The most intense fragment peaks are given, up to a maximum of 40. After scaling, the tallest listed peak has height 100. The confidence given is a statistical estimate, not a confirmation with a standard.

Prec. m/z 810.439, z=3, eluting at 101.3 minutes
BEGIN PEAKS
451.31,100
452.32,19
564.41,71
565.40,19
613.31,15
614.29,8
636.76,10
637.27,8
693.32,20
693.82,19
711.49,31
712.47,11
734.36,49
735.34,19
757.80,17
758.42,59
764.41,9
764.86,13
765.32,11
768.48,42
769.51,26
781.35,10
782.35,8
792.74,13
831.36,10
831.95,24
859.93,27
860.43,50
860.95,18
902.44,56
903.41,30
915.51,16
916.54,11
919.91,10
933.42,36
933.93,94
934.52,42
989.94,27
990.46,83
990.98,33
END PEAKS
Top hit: (tmtpro)-GGDAEPAPC(cam)LLEFGFLK(tmtpro), probability 0.99
Theoretical neutral mass: 2428.2958 Da; Share of listed intensity explained: 65%; From protein: Regulatory protein (KY5_4239c, A0A291QCN5); Organism: Streptomyces formicae; Order taken from the database: G1-E5, P6-A7, P8-L10
Annotation:
- y1, 451.31
- b15^2, 933.93
- b16^2, 990.46
- y2, 564.41
- b7, 902.44
- b5, 734.36
- y4, 768.48
- y3, 711.49
- b7 13C, 903.41
- b14^2, 859.93
- y4 13C, 769.51
- b11^2, 693.32
- y1 13C, 452.32
- b5 13C, 735.34
- y2 13C, 565.40
- b12^2, 757.80
- y5, 915.51
- y5 13C, 916.54
- y3 13C, 712.47
- b10^2, 636.76
- b6 or b13^2, 831.36
- y10^2, 764.41

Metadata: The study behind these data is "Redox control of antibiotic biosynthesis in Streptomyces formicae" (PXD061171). Sample from Streptomyces formicae. Recorded for this sample: material: whole-cell biomass; medium: SFM agar; time: 5 days growth. Enzyme used for proteolysis: trypsin. Spectra were acquired by CID fragmentation; the instrument was Orbitrap Eclipse. Fragment masses are of low resolution, good to about 0.5 m/z.